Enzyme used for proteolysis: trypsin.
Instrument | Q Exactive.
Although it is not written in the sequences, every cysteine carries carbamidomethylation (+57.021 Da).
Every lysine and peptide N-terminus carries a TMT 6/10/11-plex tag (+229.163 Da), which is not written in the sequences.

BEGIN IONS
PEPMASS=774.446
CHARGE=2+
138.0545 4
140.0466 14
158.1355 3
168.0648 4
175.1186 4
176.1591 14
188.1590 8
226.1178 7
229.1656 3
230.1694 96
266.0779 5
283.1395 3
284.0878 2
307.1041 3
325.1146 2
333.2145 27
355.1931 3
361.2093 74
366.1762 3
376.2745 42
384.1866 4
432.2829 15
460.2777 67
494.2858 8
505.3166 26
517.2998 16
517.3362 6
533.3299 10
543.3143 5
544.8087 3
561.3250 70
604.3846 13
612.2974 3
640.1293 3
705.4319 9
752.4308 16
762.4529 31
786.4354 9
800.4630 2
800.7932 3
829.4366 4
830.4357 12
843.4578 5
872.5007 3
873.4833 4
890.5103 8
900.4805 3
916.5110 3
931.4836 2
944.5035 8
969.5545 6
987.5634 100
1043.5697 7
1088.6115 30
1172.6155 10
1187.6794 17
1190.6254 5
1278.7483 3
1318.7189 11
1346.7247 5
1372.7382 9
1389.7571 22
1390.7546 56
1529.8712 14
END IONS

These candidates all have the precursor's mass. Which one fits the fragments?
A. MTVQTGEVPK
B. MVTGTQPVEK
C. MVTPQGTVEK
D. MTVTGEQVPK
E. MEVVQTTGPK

C
Tally of matched b and y ions: 7 for A, 14 for B, 19 for C, 7 for D and 4 for E.

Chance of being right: 99%
Annotation: internal PQ = 226.1178, intact tag = 230.1694, internal PQG = 283.1395, a1 = 333.2145, b1 = 361.2093, y1 = 376.2745, internal TPQG = 384.1866, a2 = 432.2829, b2 = 460.2777, y7(2+) = 494.2858, y2 = 505.3166, a3 = 533.3299, b3-H2O = 543.3143, y8(2+) = 544.8087, b3 = 561.3250, y3 = 604.3846, internal PQGTVE = 612.2974, y4 = 705.4319, y5 = 762.4529, b5 = 786.4354, b6 = 843.4578, y6-H2O = 872.5007, y6-NH3 = 873.4833, y6 = 890.5103, a7 = 916.5110, b7 = 944.5035, y7-H2O = 969.5545, y7 = 987.5634, b8 = 1043.5697, y8 = 1088.6115, b9 = 1172.6155, y9 = 1187.6794